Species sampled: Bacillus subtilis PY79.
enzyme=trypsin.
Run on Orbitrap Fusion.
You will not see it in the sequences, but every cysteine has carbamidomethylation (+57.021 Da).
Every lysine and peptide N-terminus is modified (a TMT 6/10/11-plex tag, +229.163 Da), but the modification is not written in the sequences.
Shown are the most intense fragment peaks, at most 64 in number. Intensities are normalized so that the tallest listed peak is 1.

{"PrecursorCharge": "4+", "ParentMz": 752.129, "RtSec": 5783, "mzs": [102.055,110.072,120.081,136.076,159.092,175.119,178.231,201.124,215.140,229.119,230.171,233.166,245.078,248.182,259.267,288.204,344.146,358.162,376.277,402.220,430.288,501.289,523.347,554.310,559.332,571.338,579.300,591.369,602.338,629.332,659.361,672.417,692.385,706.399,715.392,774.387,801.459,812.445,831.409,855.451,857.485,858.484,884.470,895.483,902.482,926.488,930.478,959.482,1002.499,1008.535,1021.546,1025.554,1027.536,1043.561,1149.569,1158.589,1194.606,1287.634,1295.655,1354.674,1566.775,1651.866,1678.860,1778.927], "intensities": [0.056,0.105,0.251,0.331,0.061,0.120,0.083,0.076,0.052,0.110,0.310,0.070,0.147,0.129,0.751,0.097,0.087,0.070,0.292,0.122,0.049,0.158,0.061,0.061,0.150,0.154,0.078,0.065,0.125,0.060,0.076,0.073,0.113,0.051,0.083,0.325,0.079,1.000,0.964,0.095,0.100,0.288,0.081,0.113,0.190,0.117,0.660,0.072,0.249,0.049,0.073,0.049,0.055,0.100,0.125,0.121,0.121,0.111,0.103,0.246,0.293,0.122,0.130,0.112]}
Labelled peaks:
175.119  y1
571.338  y4
715.392  y6
812.445  y7
959.482  y8
402.220  b2
501.289  b3
602.338  b4
659.361  b5
774.387  b6
831.409  b7
930.478  b8
1043.561  b9
1158.589  b10
1287.634  b11
554.310  y4-NH3
895.483  y8-CH4SO
1194.606  y11-CH4SO
1295.655  y12-CH4SO
1025.554  b9-H2O
902.482  a8
1002.499  precursor^3
201.124  int(VT)
215.140  int(LT)
229.119  int(ID)
245.078  int(DE)
344.146  int(DEV)
358.162  int(IDE)
102.055  imm E
120.081  imm F
159.092  imm W
230.171  cleaved tag
Sequence: GDVTGDGVIDEVFLTGNQM[Oxidation]PGSPLWR [99%]
PTMs: oxidation on M19 | Calculated monoisotopic mass: 3004.4803 Da | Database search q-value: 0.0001 | From protein: Uncharacterized protein YybI (yybI, P37495) | Protein positions: 41-66 | Order not fixed by the main ion series: G1-D2, V12-Q18, G21-S22, P23-W25